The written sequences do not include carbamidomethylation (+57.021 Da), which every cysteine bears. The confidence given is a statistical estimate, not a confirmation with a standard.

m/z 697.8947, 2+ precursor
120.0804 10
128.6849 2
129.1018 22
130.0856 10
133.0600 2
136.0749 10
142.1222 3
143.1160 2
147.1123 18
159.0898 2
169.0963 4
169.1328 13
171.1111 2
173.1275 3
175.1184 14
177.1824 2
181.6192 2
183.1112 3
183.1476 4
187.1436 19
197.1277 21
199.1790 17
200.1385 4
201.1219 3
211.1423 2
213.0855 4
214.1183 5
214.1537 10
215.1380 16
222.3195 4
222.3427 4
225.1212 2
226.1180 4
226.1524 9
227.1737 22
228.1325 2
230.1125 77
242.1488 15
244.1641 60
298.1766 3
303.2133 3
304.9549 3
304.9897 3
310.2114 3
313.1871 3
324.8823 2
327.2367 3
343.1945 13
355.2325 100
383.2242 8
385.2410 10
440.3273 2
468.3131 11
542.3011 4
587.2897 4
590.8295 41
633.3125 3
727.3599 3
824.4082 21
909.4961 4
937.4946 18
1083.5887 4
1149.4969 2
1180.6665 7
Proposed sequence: LTPPAGISTAEIPK (0.90)
Formula: C63H107N15O20
Theoretical neutral mass: 1393.7817 Da
Organism: Mus musculus
Stretches of unproven order: L1-T2, P4-A10, E11-I12
Fragment matches: 147.1123 y1; 244.1641 y2; 1083.5887 y11; 542.3011 y11^2+; 1180.6665 y12; 590.8295 y12^2+; 215.1380 b2; 909.4961 b10; 129.1018 y1-18; 130.0856 y1-17; 226.1524 y2-18; 197.1277 b2-18; 187.1436 a2; 226.1180 int. PAG; 242.1488 int. AGI

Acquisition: The sample under study is from Mus musculus. Experimental condition: material: male germ cells; fraction: fraction 3. Enzymatic digestion was performed using trypsin. Mass spectrometer: Q Exactive HF. Fragmentation method: HCD.